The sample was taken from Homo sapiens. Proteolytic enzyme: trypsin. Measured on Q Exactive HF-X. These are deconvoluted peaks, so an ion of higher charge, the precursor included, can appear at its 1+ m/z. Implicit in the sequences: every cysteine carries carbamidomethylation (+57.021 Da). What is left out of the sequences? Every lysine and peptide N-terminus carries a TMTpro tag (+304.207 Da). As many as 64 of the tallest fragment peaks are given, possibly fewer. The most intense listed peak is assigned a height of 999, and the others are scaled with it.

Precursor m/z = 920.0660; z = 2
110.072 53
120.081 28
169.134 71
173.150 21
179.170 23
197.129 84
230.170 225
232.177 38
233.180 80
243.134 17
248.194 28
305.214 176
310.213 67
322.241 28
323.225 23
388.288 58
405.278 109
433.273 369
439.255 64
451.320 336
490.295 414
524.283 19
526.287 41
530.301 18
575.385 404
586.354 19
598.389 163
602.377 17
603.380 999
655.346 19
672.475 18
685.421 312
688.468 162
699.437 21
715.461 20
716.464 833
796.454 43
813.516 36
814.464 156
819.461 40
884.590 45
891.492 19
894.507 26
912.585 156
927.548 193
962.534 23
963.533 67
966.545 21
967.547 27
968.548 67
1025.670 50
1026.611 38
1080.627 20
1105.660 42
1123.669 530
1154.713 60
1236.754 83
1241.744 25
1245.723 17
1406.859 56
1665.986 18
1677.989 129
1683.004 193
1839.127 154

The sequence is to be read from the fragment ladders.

A neutral mass of 1838.117 Da follows from the precursor at m/z 920.0660 with charge 2+.

For the y series, read from the C-terminus and start from water plus a proton (19.018):
y1 451.320: +432.302 = K(+304.21)
y2 598.389: +147.069 = F
y3 685.421: +87.032 = S
y4 814.464: +129.043 = E
y5 927.548: +113.084 = L/I
y6 1026.611: +99.063 = V
y7 1123.669: +97.058 = P
y8 1236.754: +113.085 = L/I
y10 1406.859: +170.105 = a gap, perhaps A + V, or G + L/I
The whole peptide (MH+) lies 432.27 above the last y ion, matching Q with the terminal +304.21

Beginning at a proton (1.007), read the b ions from the N-terminus:
b1 433.273: +432.266 = Q with the terminal +304.21
b2 490.295: +57.022 = G
b3 603.380: +113.085 = L/I
b4 716.464: +113.084 = L/I
b5 813.516: +97.052 = P
b6 912.585: +99.069 = V
b7 1025.670: +113.085 = L/I
b8 1154.713: +129.043 = E
b9 1241.744: +87.031 = S
MH+ less water exceeds the last b ion by 579.37, corresponding to a gap, perhaps F + K(+304.21)

It matches QGLLPVLESFK, which is 1838.116 Da by calculation. The mass differences alone cannot distinguish L from I.

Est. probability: 0.99
Matched peaks: 603.380 -> b3; 716.464 -> b4; 1123.669 -> y7; 490.295 -> b2; 575.385 -> a3; 433.273 -> b1; 451.320 -> y1; 685.421 -> y3; 927.548 -> y5; 305.214 -> intact tag; 598.389 -> y2; 688.468 -> a4; 814.464 -> y4; 912.585 -> b6; 1839.127 -> p; 405.278 -> a1; 197.129 -> internal PV; 1236.754 -> y8; 169.134 -> internal PV-CO; 310.213 -> internal LPV; 439.255 -> internal PVLE; 1154.713 -> b8; 1406.859 -> y10; 1025.670 -> b7; 884.590 -> a6; 796.454 -> y4-H2O; 1105.660 -> y7-H2O; 526.287 -> internal PVLES; 1026.611 -> y6; 813.516 -> b5; 120.081 -> imm. F; 1241.744 -> b9; 699.437 -> b4-NH3; 586.354 -> b3-NH3; 243.134 -> internal LE